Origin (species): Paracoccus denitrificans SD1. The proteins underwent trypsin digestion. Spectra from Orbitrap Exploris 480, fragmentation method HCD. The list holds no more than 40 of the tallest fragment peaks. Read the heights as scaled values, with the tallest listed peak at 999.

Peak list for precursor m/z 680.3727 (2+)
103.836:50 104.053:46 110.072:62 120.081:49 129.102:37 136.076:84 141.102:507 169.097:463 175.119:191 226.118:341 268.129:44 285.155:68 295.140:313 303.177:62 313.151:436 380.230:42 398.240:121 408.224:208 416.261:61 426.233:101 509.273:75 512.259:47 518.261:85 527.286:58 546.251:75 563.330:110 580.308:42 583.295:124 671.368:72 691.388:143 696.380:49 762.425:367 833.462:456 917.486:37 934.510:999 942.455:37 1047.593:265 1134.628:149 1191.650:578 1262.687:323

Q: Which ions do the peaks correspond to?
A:
y1 +R	175.119
y2 +Q	303.177
y3 +L	416.261
y4 +F	563.330
y5 +Q	691.388
y6 +A	762.425
y7 +A	833.462
y8 +T	934.510
y9 +I	1047.593
y10 +S	1134.628
y11 +G	1191.650
y12 +A	1262.687
b2 +PA	169.097
b3 +G	226.118
b4 +S	313.151
b5 +I	426.233
b6 +T	527.286
y8-NH3	917.486
b4-H2O	295.140
b5-H2O	408.224
b6-H2O	509.273
b7-H2O	580.308
a2	141.102
a4	285.155
a5	398.240
parent-H2O 2+	671.368
imm F	120.081

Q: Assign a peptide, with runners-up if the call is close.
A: PAGSITAAQFLQR - 99%

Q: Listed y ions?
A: y1, y2, y3, y4, y5, y6, y7, y8, y9, y10, y11 and y12.

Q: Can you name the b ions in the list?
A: b2, b3, b4, b5 and b6.

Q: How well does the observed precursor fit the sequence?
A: The calculated m/z is 680.3726, so the error is +0.1 ppm.